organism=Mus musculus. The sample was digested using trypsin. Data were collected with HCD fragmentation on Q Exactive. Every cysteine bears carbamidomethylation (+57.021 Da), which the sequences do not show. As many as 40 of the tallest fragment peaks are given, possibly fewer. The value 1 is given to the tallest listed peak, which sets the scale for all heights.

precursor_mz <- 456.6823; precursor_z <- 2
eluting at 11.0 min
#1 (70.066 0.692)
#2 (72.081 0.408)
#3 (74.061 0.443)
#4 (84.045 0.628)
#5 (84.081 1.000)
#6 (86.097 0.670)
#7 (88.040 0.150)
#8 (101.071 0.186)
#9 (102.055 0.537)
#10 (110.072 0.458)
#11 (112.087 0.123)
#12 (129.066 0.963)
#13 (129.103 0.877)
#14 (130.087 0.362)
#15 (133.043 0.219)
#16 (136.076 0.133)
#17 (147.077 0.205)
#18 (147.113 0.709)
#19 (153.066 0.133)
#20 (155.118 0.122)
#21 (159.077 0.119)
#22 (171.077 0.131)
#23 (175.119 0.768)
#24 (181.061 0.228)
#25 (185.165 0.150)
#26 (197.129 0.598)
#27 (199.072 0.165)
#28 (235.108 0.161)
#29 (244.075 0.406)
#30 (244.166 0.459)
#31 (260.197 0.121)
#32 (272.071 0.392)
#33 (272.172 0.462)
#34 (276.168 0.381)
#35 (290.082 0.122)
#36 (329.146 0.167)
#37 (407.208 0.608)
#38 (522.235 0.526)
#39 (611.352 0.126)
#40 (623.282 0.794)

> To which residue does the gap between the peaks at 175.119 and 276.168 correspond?
A difference of 101.049 is observed; it matches threonine (T), residue mass 101.048.

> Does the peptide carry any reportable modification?
No, there is none to report.

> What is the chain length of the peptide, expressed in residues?
7 residues in total.

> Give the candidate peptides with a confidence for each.
ECTDMTR
Certainty: almost certain, 99%
Competing matches: nothing close

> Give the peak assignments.
imm T 74.061, imm E-H2O 84.045, imm D 88.040, a1 102.055, imm R-NH3 112.087, imm C(cam) 133.043, y1 175.119, b2-H2O 272.071, y2 276.168, b2 290.082, y3 407.208, y4 522.235, y5 623.282

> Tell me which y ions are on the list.
y1, y2, y3, y4 and y5.